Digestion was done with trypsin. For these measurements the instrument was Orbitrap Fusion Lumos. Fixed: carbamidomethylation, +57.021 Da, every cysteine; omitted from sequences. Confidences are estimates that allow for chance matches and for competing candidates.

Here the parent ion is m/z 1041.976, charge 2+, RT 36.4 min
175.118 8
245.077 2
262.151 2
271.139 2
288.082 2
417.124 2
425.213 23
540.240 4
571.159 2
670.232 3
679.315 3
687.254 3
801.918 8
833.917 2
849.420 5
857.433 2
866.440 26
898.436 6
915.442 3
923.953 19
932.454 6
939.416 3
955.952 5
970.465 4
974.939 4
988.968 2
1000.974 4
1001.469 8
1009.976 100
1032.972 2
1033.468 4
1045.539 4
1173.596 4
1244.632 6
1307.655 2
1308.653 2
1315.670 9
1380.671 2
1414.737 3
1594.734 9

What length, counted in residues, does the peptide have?
Residues: 19.

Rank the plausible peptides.
GDDEGNVAAQLM[Oxidation]GIRDYSR [99%]

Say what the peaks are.
- y1, 175.118
- y2, 262.151
- internal GNV, 271.139
- b3, 288.082
- b4, 417.124
- y3, 425.213
- y4, 540.240
- b6-NH3, 571.159
- b7-NH3, 670.232
- y5-NH3, 679.315
- b7, 687.254
- y15-CH4SO^2, 801.918
- y15^2, 833.917
- y7-NH3, 849.420
- y7, 866.440
- y16^2, 898.436
- y17-CH4SO^2, 923.953
- y17^2, 955.952
- prec-CH4SO^2, 1009.976
- prec-H2O^2, 1032.972
- prec-NH3^2, 1033.468
- y11-H2O, 1307.655
- y11-H2O iso1, 1308.653
- b16-CH4SO, 1594.734

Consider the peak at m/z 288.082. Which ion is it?
m/z 288.082 corresponds to b3, i.e. the first 3 residues (GDD), charge 1+.

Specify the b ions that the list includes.
b3, b4 and b7.